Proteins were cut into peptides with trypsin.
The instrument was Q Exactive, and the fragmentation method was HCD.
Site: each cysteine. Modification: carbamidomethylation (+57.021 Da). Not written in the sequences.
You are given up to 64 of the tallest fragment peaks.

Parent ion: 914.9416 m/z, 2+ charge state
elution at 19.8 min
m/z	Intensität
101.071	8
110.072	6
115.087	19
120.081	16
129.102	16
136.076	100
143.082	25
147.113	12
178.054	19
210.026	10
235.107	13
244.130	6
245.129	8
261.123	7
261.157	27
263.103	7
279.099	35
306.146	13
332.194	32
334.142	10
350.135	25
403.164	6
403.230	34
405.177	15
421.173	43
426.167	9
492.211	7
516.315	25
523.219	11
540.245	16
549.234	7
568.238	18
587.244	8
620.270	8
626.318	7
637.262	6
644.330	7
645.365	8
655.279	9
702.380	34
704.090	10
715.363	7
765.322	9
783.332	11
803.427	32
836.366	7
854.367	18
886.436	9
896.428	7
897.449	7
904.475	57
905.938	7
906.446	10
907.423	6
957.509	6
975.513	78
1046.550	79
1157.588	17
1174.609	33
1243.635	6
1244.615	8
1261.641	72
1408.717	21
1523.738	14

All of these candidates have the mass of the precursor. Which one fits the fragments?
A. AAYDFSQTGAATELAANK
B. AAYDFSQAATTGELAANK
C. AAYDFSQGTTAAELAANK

AAYDFSQAATTGELAANK, listed as B. For the b and y ions, the match counts are 17 for A, 22 for B and 17 for C.

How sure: 0.99
Peak annotations: 101.071 is imm(Q), 115.087 is a(2), 120.081 is imm(F), 129.102 is y(1)-18, 136.076 is imm(Y), 143.082 is b(2), 147.113 is y(1), 235.107 is AY internal, 244.130 is y(2)-17, 261.157 is y(2), 263.103 is DF internal, 279.099 is YD internal, 306.146 is b(3), 332.194 is y(3), 350.135 is AYD internal, 403.164 is b(4)-18, 403.230 is y(4), 421.173 is b(4), 426.167 is YDF internal, 516.315 is y(5), 540.245 is a(5), 568.238 is b(5), 637.262 is b(6)-18, 645.365 is y(6), 655.279 is b(6), 702.380 is y(7), 765.322 is b(7)-18, 783.332 is b(7), 803.427 is y(8), 836.366 is b(8)-18, 854.367 is b(8), 904.475 is y(9), 905.938 is prec-18^2, 906.446 is prec-18^2+i, 957.509 is y(10)-18, 975.513 is y(10), 1046.550 is y(11), 1157.588 is y(12)-17, 1174.609 is y(12), 1243.635 is y(13)-18, 1244.615 is y(13)-17, 1261.641 is y(13), 1408.717 is y(14), 1523.738 is y(15)